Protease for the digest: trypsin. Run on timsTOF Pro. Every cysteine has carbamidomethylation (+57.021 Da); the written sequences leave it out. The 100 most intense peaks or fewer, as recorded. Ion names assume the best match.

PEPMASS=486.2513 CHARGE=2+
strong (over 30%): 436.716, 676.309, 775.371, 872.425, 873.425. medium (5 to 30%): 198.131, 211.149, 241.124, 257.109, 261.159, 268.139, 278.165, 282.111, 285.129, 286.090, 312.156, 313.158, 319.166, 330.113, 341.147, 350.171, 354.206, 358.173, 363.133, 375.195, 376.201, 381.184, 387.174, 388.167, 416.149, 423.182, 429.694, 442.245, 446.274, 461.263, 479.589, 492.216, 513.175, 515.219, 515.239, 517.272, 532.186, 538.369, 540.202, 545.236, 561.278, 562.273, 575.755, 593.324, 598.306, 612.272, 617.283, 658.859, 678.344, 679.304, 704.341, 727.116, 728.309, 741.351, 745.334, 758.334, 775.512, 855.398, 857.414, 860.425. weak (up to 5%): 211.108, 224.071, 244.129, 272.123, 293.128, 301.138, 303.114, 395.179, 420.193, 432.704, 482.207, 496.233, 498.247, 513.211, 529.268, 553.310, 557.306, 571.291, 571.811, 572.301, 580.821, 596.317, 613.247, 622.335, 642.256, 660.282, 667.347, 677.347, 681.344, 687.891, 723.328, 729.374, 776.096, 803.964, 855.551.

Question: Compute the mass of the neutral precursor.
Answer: 970.488 Da, which is the difference m/z − 1.00728 multiplied by 2.

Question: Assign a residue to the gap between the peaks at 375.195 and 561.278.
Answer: The gap equals 186.083 and corresponds to tryptophan (W), which has a residue mass of 186.079.

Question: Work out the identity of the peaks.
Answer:
- 261.159: y2 +NK
- 375.195: y3 +N
- 561.278: y4 +W
- 676.309: y5 +D
- 775.371: y6 +V
- 872.425: y7 +P
- 436.716: y7++
- 244.129: y2-NH3
- 358.173: y3-NH3
- 855.398: y7-NH3
- 312.156: internal PVD
- 313.158: internal PVD M+1

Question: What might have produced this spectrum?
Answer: VPVDWNNK, 0.99

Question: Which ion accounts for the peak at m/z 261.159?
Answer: Ion y2 is the peak at m/z 261.159: the last 2 residues (NK), charge 1+.

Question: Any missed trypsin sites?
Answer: It has none.

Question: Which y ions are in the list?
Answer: y2, y3, y4, y5, y6 and y7.

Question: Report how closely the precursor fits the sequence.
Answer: That is an error of +0.8 ppm, since the calculated m/z is 486.2509.